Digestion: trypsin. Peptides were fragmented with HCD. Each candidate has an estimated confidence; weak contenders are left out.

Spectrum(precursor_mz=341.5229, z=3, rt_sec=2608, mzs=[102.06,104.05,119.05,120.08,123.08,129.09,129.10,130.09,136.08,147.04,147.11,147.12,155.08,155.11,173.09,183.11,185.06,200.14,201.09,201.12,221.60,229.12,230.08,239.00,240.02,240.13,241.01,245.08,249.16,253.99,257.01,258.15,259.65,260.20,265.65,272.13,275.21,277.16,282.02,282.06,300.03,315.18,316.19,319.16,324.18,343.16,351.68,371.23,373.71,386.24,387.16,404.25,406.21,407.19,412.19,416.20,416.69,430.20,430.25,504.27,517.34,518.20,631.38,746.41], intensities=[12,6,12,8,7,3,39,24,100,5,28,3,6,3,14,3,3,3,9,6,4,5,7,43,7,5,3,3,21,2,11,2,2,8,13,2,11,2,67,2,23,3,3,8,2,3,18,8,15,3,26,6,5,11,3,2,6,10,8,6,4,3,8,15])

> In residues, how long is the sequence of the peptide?
Number of residues: 8.

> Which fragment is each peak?
147.11 is y1, 275.21 is y2, 404.25 is y3, 517.34 is y4, 631.38 is y5, 316.19 is y5(2+), 746.41 is y6, 373.71 is y6(2+), 430.25 is y7(2+), 277.16 is b2, 129.10 is y1-H2O, 130.09 is y1-NH3, 386.24 is y3-H2O, 249.16 is a2, 343.16 is IDN internal, 371.23 is LEK internal, 102.06 is E immonium, 136.08 is Y immonium

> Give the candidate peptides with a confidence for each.
#1 YIDNLEKK	high, 99%

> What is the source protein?
Integrin alpha-6 (ITGA6, P23229), residues 1110 to 1117.

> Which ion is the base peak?
m/z 136.08 is due to Y immonium, that is, the immonium ion of tyrosine.